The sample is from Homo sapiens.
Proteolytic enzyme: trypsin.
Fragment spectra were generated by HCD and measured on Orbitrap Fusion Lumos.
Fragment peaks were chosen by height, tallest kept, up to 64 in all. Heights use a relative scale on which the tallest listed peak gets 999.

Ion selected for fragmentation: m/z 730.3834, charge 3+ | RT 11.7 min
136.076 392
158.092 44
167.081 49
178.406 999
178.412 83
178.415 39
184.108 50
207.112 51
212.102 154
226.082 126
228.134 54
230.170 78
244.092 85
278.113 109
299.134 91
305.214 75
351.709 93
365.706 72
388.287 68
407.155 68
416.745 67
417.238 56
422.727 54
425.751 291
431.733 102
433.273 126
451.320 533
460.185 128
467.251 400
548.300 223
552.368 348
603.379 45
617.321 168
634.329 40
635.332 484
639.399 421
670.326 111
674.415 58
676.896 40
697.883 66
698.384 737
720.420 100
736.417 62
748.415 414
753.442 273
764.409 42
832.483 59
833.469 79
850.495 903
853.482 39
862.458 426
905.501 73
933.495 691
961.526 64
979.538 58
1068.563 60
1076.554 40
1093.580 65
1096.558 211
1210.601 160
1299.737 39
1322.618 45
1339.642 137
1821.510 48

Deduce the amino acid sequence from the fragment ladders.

Precursor neutral mass is 2188.128 Da (m/z 730.3834, charge state 3+).

y ladder as read from the C-terminus, with water plus a proton (19.018) as the base:
y1 451.320: +432.302 = K(+304.21)
y2 552.368: +101.048 = T
y3 639.399: +87.031 = S
y4 753.442: +114.043 = N
y5 850.495: +97.053 = P
y6 979.538: +129.043 = E
y7 1093.580: +114.042 = N
The last y ion falls 1095.56 short of MH+, which corresponds to a gap of unknown composition

b ladder, read from the N-terminal end, beginning with a proton (1.007):
b1 433.273: +432.266 = Q with the terminal +304.21
b2 548.300: +115.027 = D
b3 635.332: +87.032 = S
b4 748.415: +113.083 = L/I
b5 862.458: +114.043 = N
b6 933.495: +71.037 = A
b7 1096.558: +163.063 = Y
b8 1210.601: +114.043 = N
b9 1339.642: +129.041 = E

It matches (tmtpro)-QDSINAYNEPNSTK(tmtpro), which is 2188.126 Da by calculation. Note that the steps do not separate L from I.

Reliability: very strong
Peak identities: 136.08: imm. Y, 184.11: int PN-CO, 212.10: int PN, 226.08: int NE-H2O, 228.13: int IN, 244.09: int NE, 278.11: int YN, 299.13: int PNS, 305.21: cleaved tag, 407.16: int YNE, 416.75: y5-H2O++, 417.24: y5-NH3++, 425.75: y5++, 433.27: b1, 451.32: y1, 548.30: b2, 552.37: y2, 617.32: b3-H2O, 635.33: b3, 639.40: y3, 720.42: a4, 736.42: y4-NH3, 748.42: b4, 753.44: y4, 832.48: y5-H2O, 833.47: y5-NH3, 850.50: y5, 862.46: b5, 905.50: a6, 933.50: b6, 961.53: y6-H2O, 979.54: y6, 1068.56: a7, 1076.55: y7-NH3, 1093.58: y7, 1096.56: b7, 1210.60: b8, 1322.62: b9-NH3, 1339.64: b9